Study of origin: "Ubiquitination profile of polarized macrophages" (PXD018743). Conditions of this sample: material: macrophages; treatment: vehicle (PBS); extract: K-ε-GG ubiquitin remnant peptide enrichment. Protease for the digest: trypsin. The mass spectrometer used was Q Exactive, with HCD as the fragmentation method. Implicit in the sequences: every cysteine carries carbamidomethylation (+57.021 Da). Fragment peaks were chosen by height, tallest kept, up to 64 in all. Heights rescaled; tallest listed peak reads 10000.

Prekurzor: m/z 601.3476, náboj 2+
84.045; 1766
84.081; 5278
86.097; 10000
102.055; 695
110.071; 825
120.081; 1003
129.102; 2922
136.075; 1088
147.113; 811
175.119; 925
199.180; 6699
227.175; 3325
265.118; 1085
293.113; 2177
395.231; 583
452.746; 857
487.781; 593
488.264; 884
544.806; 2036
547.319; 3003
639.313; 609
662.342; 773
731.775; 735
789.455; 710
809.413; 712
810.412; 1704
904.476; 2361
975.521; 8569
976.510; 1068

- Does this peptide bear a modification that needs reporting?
  Yes, this peptide has a diglycine remnant of ubiquitin on K5.

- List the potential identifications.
    ILADK[+114.0429]SLATR, probability 99%

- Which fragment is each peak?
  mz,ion
86.097,L/I immonium
975.521,y8
199.180,a2
227.175,b2
547.319,y5
904.476,y7
544.806,y9(2+)
175.119,y1
488.264,y8(2+)
452.746,y7(2+)
789.455,y6
395.231,y6(2+)

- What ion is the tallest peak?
  The ion L/I immonium gives the peak at m/z 86.097; it corresponds to the immonium ion of leucine or isoleucine.

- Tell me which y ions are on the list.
  y1, y5, y6, y7, y8 and y9.